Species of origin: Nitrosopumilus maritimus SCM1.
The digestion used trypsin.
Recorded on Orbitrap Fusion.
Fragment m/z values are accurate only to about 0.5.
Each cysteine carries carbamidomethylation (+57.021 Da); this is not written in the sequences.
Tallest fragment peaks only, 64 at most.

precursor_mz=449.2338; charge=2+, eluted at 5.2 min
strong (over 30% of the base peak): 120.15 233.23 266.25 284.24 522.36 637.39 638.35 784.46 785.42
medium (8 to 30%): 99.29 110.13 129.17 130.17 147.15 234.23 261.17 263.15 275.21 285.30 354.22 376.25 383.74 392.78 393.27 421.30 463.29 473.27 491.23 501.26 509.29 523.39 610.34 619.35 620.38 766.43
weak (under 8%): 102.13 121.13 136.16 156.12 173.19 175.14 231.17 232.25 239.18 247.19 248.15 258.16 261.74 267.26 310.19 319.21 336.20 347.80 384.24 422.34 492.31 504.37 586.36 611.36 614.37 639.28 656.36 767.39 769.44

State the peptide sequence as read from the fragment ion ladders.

At charge 2+, a precursor m/z of 449.2338 gives a neutral mass of 896.453 Da.

y fragments, read from the C-terminus, starting with one water and one proton (19.018):
y1 147.15: +128.13 = K/Q
y2 284.24: +137.09 = H
y3 421.30: +137.06 = H
y4 522.36: +101.06 = T
y5 637.39: +115.03 = D
y6 784.46: +147.07 = F
Step from the last y ion to MH+: 113.00 = L/I

Stepping through the b ions from the N-terminus, beginning from a proton (1.007):
b2 261.17: +260.16 = a mass that would fit E + M, or F + L/I, or L/I + M(+15.99), or P + Y
b3 376.25: +115.08 = D
b5 614.37: +238.12 = a mass that would fit H + T
Delta (MH+ - H2O - last b): 265.08 = a mass that would fit H + K/Q

The peptide matched here is LFDTHHK; its mass is calculated as 896.450 Da. The ladders do not distinguish L from I or K from Q.

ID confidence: confident
Matched peaks: F immonium at 120.15, y5 at 637.39, a2 at 233.23, y6 at 784.46, y2 at 284.24, y5 iso1 at 638.35, y4 at 522.36, y2-H2O at 266.25, y6 iso1 at 785.42, y6++ at 392.78, y1-H2O at 129.17, H immonium at 110.13, y3 at 421.30, b2 at 261.17, y5-H2O at 619.35, y1 at 147.15, y6-H2O at 766.43, b3 at 376.25, y4 iso1 at 523.39, y4-H2O at 504.37, y4++ at 261.74, y3 iso1 at 422.34, a5 at 586.36, y5++ at 319.21, b5 at 614.37